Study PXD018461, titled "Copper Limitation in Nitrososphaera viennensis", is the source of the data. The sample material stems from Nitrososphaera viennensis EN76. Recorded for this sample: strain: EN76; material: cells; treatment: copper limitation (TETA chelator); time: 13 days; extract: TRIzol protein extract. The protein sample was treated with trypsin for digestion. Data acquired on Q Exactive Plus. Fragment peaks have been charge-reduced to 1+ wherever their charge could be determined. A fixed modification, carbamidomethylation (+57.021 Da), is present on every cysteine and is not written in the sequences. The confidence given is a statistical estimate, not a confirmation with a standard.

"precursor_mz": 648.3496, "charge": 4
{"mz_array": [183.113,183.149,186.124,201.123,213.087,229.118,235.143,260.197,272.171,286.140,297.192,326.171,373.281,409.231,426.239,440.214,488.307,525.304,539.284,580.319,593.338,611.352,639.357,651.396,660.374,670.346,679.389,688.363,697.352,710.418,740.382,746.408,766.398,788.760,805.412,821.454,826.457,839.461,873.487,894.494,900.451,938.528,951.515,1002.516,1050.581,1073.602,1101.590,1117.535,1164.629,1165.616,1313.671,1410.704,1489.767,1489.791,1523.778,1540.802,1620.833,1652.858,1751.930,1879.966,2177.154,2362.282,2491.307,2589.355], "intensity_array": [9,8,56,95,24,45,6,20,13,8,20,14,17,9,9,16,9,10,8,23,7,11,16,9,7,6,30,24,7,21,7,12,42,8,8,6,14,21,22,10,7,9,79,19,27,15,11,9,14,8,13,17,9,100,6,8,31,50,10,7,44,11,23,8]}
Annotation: 1489.791 -> y13, 201.123 -> a2, 951.515 -> y8, 186.124 -> internal-GK, 1652.858 -> y14, 229.118 -> b2, 2177.154 -> y19, 766.398 -> y6, 1050.581 -> y9, 213.087 -> internal-PD, 688.363 -> y12-NH3^2, 2491.307 -> y22, 710.418 -> b7, 839.461 -> b8, 297.192 -> internal-KPA, 260.197 -> y2, 373.281 -> y3, 440.214 -> internal-PDIN, 639.357 -> y11^2, 1073.602 -> a10, 326.171 -> internal-PDI, 1164.629 -> y10, 1313.671 -> b12, 1101.590 -> b10, 2362.282 -> y21, 1751.930 -> y15, 894.494 -> y7, 525.304 -> internal-PAKEV, 938.528 -> b9, 488.307 -> y4, 1540.802 -> b14, 539.284 -> internal-PDINV, 286.140 -> b3, 821.454 -> b8-H2O, 1523.778 -> b14-NH3
Likeliest peptide: VEGKPAKEVYPDINVGKYDDLLK
Assignment confidence: 0.99
Modifications: none | Calculated monoisotopic mass: 2589.3690 Da | Mass error: +0.1 ppm | Intensity explained: 73% | Source protein: Large ribosomal subunit protein uL11 (rpl11p, A0A060HVY1) | Residues: 138-160